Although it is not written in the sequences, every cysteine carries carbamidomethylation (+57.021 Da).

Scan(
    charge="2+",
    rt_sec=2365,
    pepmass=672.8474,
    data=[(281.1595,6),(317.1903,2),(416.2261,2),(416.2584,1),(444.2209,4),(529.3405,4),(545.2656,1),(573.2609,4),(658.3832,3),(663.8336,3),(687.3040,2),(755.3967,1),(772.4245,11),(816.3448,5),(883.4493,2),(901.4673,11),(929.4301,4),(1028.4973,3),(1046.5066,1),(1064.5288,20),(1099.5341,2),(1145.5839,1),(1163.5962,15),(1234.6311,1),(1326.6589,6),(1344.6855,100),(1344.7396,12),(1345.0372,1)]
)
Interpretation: no reliable match
Neutral mass: 1343.680 Da

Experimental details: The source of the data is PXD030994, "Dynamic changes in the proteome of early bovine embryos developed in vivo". The sample comes from Bos taurus. The study follows proteome changes across preimplantation development of bovine embryos produced in vivo in superovulated, inseminated donor cows. Pools of embryos at successive stages (8-12 cell, morula, compact morula, blastocyst in these runs) were compared by label-free spectral counting, with pairwise comparisons between consecutive stages. Enzyme used for proteolysis: trypsin. Acquired on timsTOF Pro.